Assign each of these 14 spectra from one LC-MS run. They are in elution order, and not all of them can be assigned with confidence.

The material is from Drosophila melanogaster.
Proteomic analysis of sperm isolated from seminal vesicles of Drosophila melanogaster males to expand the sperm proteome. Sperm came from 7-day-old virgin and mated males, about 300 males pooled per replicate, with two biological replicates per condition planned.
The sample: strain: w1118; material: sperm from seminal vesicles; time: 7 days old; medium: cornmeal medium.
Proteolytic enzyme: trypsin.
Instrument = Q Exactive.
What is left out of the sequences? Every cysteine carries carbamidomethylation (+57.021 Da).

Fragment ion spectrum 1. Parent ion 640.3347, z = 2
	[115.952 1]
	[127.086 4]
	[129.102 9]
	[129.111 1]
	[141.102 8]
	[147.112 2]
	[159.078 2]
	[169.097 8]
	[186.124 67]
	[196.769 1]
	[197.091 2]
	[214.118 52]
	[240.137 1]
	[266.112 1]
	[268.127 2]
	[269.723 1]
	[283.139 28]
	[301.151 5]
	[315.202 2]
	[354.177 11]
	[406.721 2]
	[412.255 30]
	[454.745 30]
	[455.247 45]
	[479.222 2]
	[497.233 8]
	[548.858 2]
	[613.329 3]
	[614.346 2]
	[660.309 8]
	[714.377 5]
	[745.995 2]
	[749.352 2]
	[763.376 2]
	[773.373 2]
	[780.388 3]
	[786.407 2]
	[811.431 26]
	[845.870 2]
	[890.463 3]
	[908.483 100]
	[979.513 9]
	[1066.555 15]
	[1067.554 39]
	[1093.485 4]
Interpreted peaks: 129.102 = y(1)-H2O, 141.102 = internal AP-CO, 147.112 = y(1), 159.078 = internal SA, 169.097 = internal AP, 186.124 = a(2), 197.091 = b(2)-NH3, 214.118 = b(2), 283.139 = b(3)-H2O, 301.151 = b(3), 315.202 = y(3), 354.177 = b(4)-H2O, 412.255 = y(4), 454.745 = y(10)^2, 497.233 = internal PPTGGS, 613.329 = y(7), 714.377 = y(8), 763.376 = b(9)-H2O, 811.431 = y(9), 908.483 = y(10), 979.513 = y(11), 1066.555 = y(12)
Proposed peptide: NVSAPPTGGSPPAK
Assignment confidence: confident
Competing matches: none close
Calculated monoisotopic mass: 1278.6568 Da
Cleavages seen: 9 of 13
Stretches of unproven order: N1-V2, G8-S10, P12-A13

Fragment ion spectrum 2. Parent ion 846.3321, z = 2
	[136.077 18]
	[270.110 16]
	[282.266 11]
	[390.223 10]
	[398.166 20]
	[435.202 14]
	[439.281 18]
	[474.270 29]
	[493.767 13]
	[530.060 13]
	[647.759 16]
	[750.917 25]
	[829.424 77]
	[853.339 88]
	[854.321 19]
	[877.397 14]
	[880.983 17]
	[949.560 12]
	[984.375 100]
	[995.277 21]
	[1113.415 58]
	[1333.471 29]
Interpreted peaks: 136.077 = imm. Y, 270.110 = b(3)-H2O, 398.166 = b(5)-H2O, 435.202 = y(3), 853.339 = y(7), 984.375 = y(8), 1113.415 = y(9)
Proposed peptide: EASAGYEMSSDECQK
Assignment confidence: probable
Competing matches: none close
Calculated monoisotopic mass: 1690.6451 Da
Cleavages seen: 4 of 14
Protein's organism: Drosophila melanogaster
Stretches of unproven order: E1-Y6, S9-E12, C13-K15

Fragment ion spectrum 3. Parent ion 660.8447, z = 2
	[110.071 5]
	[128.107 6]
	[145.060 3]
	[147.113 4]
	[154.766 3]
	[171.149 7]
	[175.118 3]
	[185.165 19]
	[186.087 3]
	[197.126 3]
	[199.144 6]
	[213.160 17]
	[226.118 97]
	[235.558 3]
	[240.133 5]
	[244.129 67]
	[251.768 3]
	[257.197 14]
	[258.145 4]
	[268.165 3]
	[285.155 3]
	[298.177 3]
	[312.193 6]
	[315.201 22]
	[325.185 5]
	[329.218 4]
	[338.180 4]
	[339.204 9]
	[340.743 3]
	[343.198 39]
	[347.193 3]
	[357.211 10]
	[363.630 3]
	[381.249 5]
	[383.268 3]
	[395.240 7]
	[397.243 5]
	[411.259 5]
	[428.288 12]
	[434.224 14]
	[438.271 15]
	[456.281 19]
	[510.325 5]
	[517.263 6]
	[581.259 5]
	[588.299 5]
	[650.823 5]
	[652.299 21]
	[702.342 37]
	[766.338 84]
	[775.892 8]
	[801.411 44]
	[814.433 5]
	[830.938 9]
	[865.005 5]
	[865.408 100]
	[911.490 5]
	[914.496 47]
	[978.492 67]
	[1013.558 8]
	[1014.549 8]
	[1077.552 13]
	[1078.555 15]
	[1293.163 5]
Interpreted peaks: 145.060 = b(2), 147.113 = y(1), 171.149 = internal VV-CO, 185.165 = internal VL-CO, 186.087 = internal NA, 199.144 = internal VV, 213.160 = internal VL, 226.118 = b(3)-H2O, 244.129 = b(3), 258.145 = y(2)-H2O, 285.155 = internal VNA, 315.201 = a(4), 325.185 = b(4)-H2O, 343.198 = b(4), 347.193 = y(3), 428.288 = a(5), 434.224 = y(4), 438.271 = b(5)-H2O, 456.281 = b(5), 517.263 = y(5)-CH4SO, 581.259 = y(5), 588.299 = y(6)-CH4SO, 652.299 = y(6), 702.342 = y(7)-CH4SO, 766.338 = y(7), 801.411 = y(8)-CH4SO, 865.408 = y(8), 914.496 = y(9)-CH4SO, 978.492 = y(9), 1013.558 = y(10)-CH4SO, 1077.552 = y(10), 1078.555 = y(10)+i
Proposed peptide: GSVVLVNAM[Oxidation]SAEK
Assignment confidence: confident
Competing matches: none close
Calculated monoisotopic mass: 1319.6755 Da
Cleavages seen: 10 of 12
Stretches of unproven order: G1-S2, A11-E12

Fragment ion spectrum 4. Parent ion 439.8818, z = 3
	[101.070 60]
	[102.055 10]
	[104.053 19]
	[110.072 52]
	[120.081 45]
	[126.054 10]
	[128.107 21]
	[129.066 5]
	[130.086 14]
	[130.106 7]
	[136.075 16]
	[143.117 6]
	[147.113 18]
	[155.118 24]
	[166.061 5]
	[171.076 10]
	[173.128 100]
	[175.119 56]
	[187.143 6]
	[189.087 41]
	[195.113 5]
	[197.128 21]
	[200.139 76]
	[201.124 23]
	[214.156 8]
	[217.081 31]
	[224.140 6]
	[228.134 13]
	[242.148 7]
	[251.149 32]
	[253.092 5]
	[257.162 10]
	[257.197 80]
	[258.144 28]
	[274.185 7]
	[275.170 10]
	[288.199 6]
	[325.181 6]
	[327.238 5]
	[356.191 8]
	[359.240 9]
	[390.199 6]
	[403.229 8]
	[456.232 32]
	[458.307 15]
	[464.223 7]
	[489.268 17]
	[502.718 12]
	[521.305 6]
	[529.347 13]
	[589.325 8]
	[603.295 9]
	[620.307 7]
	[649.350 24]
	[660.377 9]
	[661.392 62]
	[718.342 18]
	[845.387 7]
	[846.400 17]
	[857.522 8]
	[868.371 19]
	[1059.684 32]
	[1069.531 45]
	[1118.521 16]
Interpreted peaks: 101.070 = imm. Q, 104.053 = imm. M, 110.072 = imm. H, 130.086 = y(1)-NH3, 147.113 = y(1), 173.128 = a(2), 201.124 = b(2), 257.162 = y(2)-H2O, 258.144 = y(2)-NH3, 275.170 = y(2), 390.199 = y(3), 489.268 = y(4), 502.718 = y(8)^2, 620.307 = y(5)
Proposed peptide: SLIHCSMVDQK
Assignment confidence: confident
Competing matches: none close
Calculated monoisotopic mass: 1316.6217 Da
Cleavages seen: 7 of 10
Stretches of unproven order: S1-L2, H4-S6

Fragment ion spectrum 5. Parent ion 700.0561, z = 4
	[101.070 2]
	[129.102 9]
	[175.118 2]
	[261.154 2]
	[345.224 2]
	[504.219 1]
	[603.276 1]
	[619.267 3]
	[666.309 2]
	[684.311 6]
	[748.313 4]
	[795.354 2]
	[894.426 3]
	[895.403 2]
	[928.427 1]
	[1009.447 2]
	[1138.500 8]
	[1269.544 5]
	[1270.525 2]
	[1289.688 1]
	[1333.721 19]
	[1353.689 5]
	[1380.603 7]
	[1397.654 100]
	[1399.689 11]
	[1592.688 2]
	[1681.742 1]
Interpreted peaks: 101.070 = imm. Q, 129.102 = y(1)-H2O, 261.154 = y(2), 603.276 = b(17)^3, 619.267 = y(5), 666.309 = b(7)-H2O, 684.311 = b(7), 748.313 = y(6), 895.403 = b(17)-H2O^2, 928.427 = b(9), 1138.500 = b(21)-H2O^2, 1592.688 = b(15)
Proposed peptide: LM[Oxidation]SHAGAPFQCPHAASQNQEDQDNK
Assignment confidence: probable
Competing matches: none close
Calculated monoisotopic mass: 2796.1980 Da
Cleavages seen: 7 of 24
Protein's organism: Drosophila melanogaster
Stretches of unproven order: L1-A7, P8-F9, Q10-A15, S16-Q17, N18-Q19, D21-D23, N24-K25

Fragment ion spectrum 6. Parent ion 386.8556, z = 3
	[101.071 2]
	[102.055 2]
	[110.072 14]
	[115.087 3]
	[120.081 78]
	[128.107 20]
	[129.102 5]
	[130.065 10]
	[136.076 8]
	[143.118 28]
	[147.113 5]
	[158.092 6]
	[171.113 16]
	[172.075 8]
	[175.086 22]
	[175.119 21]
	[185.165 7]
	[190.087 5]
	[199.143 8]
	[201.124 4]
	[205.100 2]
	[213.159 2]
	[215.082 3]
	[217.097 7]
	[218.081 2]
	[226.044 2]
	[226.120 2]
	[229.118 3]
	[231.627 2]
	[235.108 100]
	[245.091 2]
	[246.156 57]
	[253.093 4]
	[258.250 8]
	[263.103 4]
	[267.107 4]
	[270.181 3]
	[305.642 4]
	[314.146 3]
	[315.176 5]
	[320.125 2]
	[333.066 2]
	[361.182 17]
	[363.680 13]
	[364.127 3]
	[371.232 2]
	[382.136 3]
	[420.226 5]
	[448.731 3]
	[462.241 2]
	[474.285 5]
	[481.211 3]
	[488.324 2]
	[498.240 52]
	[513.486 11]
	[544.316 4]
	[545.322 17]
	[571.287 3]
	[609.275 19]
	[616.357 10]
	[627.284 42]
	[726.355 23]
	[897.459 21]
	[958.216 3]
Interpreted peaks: 102.055 = imm. E, 110.072 = imm. H, 120.081 = imm. F, 143.118 = internal GL-CO, 158.092 = y(1)-NH3, 171.113 = internal GL, 175.119 = y(1), 185.165 = internal LV-CO, 201.124 = internal VE-CO, 213.159 = internal LV, 229.118 = internal VE, 235.108 = a(2), 245.091 = b(2)-H2O, 246.156 = y(2), 253.093 = internal HD, 263.103 = b(2), 267.107 = internal EH, 270.181 = internal GLV, 314.146 = y(5)^2, 320.125 = b(3), 361.182 = y(3), 363.680 = y(6)^2, 364.127 = internal EHD-H2O, 382.136 = internal EHD, 420.226 = y(7)^2, 448.731 = y(8)^2, 481.211 = y(4)-NH3, 498.240 = y(4), 609.275 = y(5)-H2O, 627.284 = y(5), 726.355 = y(6)
Proposed peptide: DFGLVEHDAR
Assignment confidence: confident
Competing matches: none close
Calculated monoisotopic mass: 1157.5465 Da
Cleavages seen: 8 of 9
Protein's organism: Drosophila melanogaster
Stretches of unproven order: D1-F2

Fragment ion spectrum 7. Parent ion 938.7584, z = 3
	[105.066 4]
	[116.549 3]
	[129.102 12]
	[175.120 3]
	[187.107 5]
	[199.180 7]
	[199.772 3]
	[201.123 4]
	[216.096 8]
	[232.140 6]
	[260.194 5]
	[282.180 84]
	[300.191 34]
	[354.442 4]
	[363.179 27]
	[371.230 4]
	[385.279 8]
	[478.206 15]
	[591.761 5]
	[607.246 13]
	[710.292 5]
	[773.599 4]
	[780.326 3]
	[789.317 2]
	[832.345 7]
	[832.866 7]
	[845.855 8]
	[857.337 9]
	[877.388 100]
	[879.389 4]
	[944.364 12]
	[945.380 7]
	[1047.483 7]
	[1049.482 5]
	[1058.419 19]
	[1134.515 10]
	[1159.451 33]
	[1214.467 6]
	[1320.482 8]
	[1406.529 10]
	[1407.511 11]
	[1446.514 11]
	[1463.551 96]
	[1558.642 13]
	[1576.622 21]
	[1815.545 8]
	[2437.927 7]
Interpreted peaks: 129.102 = y(1)-H2O, 216.096 = b(2), 260.194 = y(2), 780.326 = y(6), 832.345 = b(16)-NH3^2, 877.388 = y(7), 1047.483 = y(9), 1134.515 = y(10)
Proposed peptide: SQGGGIKPYNM[Oxidation]MTNNASGIPACCELK
Assignment confidence: unlikely
Competing matches: SQGGGIKPYNMM[Oxidation]TNNASGIPACCELK (unlikely)
Probable co-eluting peptide: VSLIGSCTNSSYEDMGR (2+, m/z 938.41): 187.107 = b(2), 300.191 = b(3), 363.179 = y(3), 478.206 = y(4), 607.246 = y(5), 857.337 = y(7), 944.364 = y(8), 1159.451 = y(10), 1576.622 = y(14)

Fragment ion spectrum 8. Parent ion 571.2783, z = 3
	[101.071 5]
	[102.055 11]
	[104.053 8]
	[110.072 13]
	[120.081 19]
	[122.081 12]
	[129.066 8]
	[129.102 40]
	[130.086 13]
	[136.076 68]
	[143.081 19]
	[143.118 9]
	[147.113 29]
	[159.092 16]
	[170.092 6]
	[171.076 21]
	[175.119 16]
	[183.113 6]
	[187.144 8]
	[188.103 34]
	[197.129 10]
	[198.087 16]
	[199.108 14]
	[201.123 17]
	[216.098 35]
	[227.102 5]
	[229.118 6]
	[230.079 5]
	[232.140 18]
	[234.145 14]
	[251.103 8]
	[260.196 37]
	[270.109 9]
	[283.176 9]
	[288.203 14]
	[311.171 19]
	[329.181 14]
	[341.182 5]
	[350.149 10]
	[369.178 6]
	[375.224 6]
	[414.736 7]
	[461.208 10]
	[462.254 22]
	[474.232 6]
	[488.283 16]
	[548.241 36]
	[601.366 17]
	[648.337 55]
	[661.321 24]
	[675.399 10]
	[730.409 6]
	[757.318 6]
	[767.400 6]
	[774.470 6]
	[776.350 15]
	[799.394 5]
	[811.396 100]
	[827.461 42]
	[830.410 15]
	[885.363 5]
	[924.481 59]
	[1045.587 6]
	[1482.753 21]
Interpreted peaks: 102.055 = imm. E, 136.076 = imm. Y, 175.119 = y(1), 288.203 = y(2), 461.208 = b(4)-NH3, 488.283 = y(4), 601.366 = y(5), 730.409 = y(6), 827.461 = y(7), 885.363 = b(7)
Proposed peptide: GKEYDYEPELAELR
Assignment confidence: probable
Competing matches: none close
Calculated monoisotopic mass: 1710.8101 Da
Cleavages seen: 6 of 13
Protein's organism: Drosophila melanogaster
Stretches of unproven order: G1-E7, A11-E12
Probable co-eluting peptide: NTLYWSDIK (2+, m/z 570.29): 147.113 = y(1), 216.098 = b(2), 260.196 = y(2), 329.181 = b(3), 375.224 = y(3), 462.254 = y(4), 648.337 = y(5), 811.396 = y(6), 924.481 = y(7)

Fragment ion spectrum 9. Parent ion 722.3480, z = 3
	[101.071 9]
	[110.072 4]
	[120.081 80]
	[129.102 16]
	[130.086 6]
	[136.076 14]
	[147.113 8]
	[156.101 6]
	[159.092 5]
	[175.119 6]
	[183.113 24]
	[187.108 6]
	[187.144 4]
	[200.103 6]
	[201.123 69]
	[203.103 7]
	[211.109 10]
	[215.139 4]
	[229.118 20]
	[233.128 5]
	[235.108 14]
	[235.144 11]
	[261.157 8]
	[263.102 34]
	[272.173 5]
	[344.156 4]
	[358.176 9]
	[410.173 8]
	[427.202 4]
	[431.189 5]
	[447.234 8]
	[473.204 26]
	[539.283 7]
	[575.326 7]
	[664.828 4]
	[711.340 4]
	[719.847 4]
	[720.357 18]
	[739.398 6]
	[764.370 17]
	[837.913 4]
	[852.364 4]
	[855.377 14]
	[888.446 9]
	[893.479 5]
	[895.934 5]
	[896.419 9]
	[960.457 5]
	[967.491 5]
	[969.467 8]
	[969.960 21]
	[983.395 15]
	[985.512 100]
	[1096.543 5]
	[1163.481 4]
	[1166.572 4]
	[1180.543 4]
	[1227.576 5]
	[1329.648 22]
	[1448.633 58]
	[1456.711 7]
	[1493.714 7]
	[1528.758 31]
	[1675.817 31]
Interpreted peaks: 101.071 = imm. Q, 120.081 = imm. F, 129.102 = y(1)-H2O, 130.086 = y(1)-NH3, 147.113 = y(1), 159.092 = imm. W, 200.103 = internal AQ, 201.123 = a(2), 211.109 = b(2)-H2O, 229.118 = b(2), 235.108 = internal FD-CO, 261.157 = y(2), 263.102 = internal FD, 344.156 = internal QTN, 358.176 = b(3)-H2O, 410.173 = internal FDF, 447.234 = y(3), 473.204 = b(4)-H2O, 539.283 = internal PPTDK, 575.326 = y(4), 664.828 = y(11)^2, 719.847 = y(12)-H2O^2, 720.357 = y(12)-NH3^2, 764.370 = y(13)^2, 837.913 = y(14)^2, 888.446 = y(7), 960.457 = y(16)-NH3^2, 967.491 = y(8)-H2O, 985.512 = y(8), 1096.543 = y(9)-NH3, 1163.481 = b(10)-NH3, 1180.543 = b(10), 1456.711 = y(12)
Proposed peptide: EVFDFAQTNQPPTDKWNK
Assignment confidence: confident
Competing matches: none close
Calculated monoisotopic mass: 2164.0225 Da
Cleavages seen: 11 of 17
Protein's organism: Drosophila melanogaster
Stretches of unproven order: E1-V2, F3-D4, T8-Q10, P12-D14

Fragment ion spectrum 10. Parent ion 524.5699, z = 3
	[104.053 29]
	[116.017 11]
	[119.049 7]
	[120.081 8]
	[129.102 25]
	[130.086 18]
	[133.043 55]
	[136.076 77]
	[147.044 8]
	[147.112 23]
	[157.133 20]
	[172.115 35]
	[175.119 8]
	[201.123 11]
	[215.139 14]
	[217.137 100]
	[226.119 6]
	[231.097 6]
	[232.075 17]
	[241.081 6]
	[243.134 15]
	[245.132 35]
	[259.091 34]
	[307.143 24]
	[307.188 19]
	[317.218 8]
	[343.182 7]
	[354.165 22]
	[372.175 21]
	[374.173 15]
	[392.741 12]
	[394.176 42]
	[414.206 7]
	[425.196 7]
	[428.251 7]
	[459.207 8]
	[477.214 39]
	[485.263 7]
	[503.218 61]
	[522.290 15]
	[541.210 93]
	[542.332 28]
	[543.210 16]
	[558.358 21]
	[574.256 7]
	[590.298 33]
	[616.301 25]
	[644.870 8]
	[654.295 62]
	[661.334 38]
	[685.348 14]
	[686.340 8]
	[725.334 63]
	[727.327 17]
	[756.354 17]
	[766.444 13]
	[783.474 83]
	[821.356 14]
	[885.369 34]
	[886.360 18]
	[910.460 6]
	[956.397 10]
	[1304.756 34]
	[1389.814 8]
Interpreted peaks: 104.053 = imm. M, 129.102 = y(1)-H2O, 130.086 = y(1)-NH3, 133.043 = imm. C(cam), 147.112 = y(1), 215.139 = internal IE-CO, 217.137 = a(2), 231.097 = internal EE-CO, 232.075 = internal AC, 241.081 = internal EE-H2O, 243.134 = internal IE, 245.132 = b(2), 259.091 = internal EE, 307.143 = y(2), 354.165 = y(6)-H2O^2, 372.175 = internal IEE, 374.173 = b(3), 394.176 = y(3), 477.214 = y(4)-CH4SO, 485.263 = internal IEEI, 503.218 = b(4), 541.210 = y(4), 590.298 = y(5)-CH4SO, 616.301 = b(5), 654.295 = y(5), 661.334 = y(6)-CH4SO, 725.334 = y(6), 885.369 = y(7), 956.397 = y(8)
Proposed peptide: MIEEIACAIM[Oxidation]SCK
Assignment confidence: confident
Competing matches: none close
Calculated monoisotopic mass: 1570.6863 Da
Cleavages seen: 11 of 12
Stretches of unproven order: M1-I2

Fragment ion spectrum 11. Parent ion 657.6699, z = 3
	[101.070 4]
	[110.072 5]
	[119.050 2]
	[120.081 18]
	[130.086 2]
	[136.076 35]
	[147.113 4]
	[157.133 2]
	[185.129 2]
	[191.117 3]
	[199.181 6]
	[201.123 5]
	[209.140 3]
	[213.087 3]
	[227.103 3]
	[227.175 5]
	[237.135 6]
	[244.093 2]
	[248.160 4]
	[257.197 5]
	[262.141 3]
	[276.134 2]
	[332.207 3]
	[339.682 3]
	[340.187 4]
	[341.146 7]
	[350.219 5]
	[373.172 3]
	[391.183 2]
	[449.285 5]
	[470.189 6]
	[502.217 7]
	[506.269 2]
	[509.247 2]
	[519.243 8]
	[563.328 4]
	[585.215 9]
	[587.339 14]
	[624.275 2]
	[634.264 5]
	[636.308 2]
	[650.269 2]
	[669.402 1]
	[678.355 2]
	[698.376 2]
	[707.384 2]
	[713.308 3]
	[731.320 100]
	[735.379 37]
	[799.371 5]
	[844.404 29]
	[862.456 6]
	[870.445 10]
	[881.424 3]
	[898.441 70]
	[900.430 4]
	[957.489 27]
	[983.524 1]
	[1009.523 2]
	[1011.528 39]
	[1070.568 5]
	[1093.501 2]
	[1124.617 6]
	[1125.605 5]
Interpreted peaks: 101.070 = imm. Q, 120.081 = imm. F, 130.086 = y(1)-NH3, 147.113 = y(1), 157.133 = a(2), 185.129 = b(2), 237.135 = y(4)-NH3^2, 248.160 = y(2), 587.339 = y(5), 698.376 = y(6)-NH3
Proposed peptide: LATNM[Oxidation]VQTSFFQPEITK
Assignment confidence: probable
Competing matches: none close
Calculated monoisotopic mass: 1969.9819 Da
Cleavages seen: 4 of 16
Protein's organism: Drosophila melanogaster
Stretches of unproven order: L1-A2, T3-Q12, P13-I15
Probable co-eluting peptide: HVLVNDGYILLPDQEDK (3+, m/z 656.67): 262.141 = y(2), 350.219 = b(3), 391.183 = y(3), 449.285 = b(4), 519.243 = y(4), 563.328 = b(5), 634.264 = y(5), 678.355 = b(6), 731.320 = y(6), 735.379 = b(7), 844.404 = y(7), 898.441 = b(8), 957.489 = y(8), 1011.528 = b(9), 1070.568 = y(9)

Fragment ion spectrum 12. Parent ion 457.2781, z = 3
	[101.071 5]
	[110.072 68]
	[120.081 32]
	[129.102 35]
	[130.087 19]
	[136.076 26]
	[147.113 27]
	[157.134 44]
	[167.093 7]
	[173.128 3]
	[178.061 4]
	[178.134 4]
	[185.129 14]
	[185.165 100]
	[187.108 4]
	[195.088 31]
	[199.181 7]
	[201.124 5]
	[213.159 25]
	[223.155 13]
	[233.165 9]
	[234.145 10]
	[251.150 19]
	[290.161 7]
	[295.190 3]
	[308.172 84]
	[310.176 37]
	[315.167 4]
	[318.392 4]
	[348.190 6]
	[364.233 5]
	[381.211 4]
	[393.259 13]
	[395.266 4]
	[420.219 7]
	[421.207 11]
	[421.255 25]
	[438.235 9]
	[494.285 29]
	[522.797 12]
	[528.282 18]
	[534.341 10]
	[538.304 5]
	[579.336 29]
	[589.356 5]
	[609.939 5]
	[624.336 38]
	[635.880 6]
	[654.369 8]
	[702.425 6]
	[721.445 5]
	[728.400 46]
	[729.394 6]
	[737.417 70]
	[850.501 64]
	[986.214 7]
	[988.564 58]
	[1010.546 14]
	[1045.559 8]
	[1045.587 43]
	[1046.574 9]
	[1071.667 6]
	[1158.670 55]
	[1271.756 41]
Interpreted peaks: 101.071 = imm. Q, 110.072 = imm. H, 129.102 = y(1)-H2O, 130.087 = y(1)-NH3, 136.076 = imm. Y, 147.113 = y(1), 167.093 = internal GH-CO, 173.128 = internal LS-CO, 185.165 = a(2), 187.108 = internal SV, 195.088 = internal GH, 201.124 = internal LS, 213.159 = b(2), 223.155 = internal HL-CO, 251.150 = internal HL, 308.172 = internal LGH, 310.176 = y(2), 315.167 = internal SVQ, 364.233 = internal HLL, 421.207 = y(3)-NH3, 421.255 = internal LLGH, 438.235 = y(3), 494.285 = y(8)^2, 522.797 = y(9)^2, 579.336 = y(10)^2, 624.336 = y(5), 635.880 = y(11)^2, 737.417 = y(6), 850.501 = y(7)
Proposed peptide: VLLGHLLSVQYK
Assignment confidence: confident
Competing matches: none close
Calculated monoisotopic mass: 1368.8129 Da
Cleavages seen: 10 of 11
Protein's organism: Drosophila melanogaster
Stretches of unproven order: S8-V9

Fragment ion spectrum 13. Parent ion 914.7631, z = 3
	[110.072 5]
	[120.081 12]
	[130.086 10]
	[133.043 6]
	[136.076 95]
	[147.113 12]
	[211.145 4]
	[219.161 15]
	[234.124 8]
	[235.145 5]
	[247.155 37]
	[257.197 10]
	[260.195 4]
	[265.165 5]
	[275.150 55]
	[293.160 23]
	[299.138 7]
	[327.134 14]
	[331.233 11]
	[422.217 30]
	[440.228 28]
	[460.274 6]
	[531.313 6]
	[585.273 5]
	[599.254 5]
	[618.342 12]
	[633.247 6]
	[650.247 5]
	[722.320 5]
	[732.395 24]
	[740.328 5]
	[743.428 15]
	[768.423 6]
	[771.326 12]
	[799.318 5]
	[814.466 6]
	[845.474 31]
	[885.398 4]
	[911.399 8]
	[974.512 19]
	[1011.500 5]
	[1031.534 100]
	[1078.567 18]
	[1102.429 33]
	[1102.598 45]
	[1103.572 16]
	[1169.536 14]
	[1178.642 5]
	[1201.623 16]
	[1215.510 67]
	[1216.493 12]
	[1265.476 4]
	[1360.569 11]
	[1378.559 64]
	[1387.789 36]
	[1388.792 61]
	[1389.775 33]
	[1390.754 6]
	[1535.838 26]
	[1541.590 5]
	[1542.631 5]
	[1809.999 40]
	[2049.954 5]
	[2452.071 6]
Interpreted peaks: 110.072 = imm. H, 130.086 = y(1)-NH3, 133.043 = imm. C(cam), 136.076 = imm. Y, 147.113 = y(1), 260.195 = y(2), 299.138 = internal YY-CO, 327.134 = internal YY, 331.233 = y(3), 460.274 = y(4), 531.313 = y(5), 599.254 = b(10)-H2O^2, 618.342 = y(6), 722.320 = b(6)-H2O, 732.395 = y(7), 740.328 = b(6), 771.326 = b(12)^2, 845.474 = y(8), 974.512 = y(9), 1031.534 = y(10), 1102.429 = b(9), 1201.623 = y(12), 1215.510 = b(10), 1360.569 = b(11)-H2O, 1378.559 = b(11)
Proposed peptide: ECLHSICSDIYYVAGEINSAEALK
Assignment confidence: confident
Competing matches: none close
Calculated monoisotopic mass: 2741.2677 Da
Cleavages seen: 15 of 23
Protein's organism: Drosophila melanogaster
Stretches of unproven order: E1-I6, C7-D9, V13-A14

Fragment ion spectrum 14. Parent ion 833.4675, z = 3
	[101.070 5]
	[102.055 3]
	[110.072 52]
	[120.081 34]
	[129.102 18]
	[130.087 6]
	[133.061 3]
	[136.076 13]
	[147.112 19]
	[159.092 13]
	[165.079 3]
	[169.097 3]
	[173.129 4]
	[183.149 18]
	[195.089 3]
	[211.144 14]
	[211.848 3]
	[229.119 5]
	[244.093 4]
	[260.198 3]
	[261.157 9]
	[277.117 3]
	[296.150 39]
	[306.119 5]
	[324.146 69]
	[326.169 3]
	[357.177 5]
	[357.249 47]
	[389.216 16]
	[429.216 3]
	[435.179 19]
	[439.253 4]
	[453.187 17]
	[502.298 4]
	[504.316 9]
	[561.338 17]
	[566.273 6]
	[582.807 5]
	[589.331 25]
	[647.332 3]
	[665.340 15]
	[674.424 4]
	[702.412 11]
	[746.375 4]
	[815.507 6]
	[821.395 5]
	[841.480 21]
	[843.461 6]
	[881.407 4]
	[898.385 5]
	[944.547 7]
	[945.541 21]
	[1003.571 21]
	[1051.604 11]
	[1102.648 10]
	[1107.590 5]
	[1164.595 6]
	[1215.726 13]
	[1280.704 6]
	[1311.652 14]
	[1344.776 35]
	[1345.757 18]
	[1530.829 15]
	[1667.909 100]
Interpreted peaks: 101.070 = imm. Q, 102.055 = imm. E, 120.081 = imm. F, 129.102 = y(1)-H2O, 130.087 = y(1)-NH3, 147.112 = y(1), 261.157 = y(2), 389.216 = y(4), 502.298 = y(5), 589.331 = y(6), 702.412 = y(7), 815.507 = y(8), 841.480 = b(8), 944.547 = y(9), 1051.604 = b(10)
Proposed peptide: KILNSGLDPILDQFEIISIGANK
Assignment confidence: probable
Competing matches: none close
Calculated monoisotopic mass: 2497.3792 Da
Cleavages seen: 10 of 22
Protein's organism: Drosophila melanogaster
Stretches of unproven order: K1-D8, P9-I10, L11-F14, G20-A21
Probable co-eluting peptide: HWELVSEIIGFPIK (2+, m/z 834.46): 260.198 = y(2), 324.146 = b(2), 357.249 = y(3), 453.187 = b(3), 504.316 = y(4), 561.338 = y(5), 566.273 = b(4), 665.340 = b(5), 674.424 = y(6), 1102.648 = y(10), 1107.590 = b(9), 1344.776 = y(12)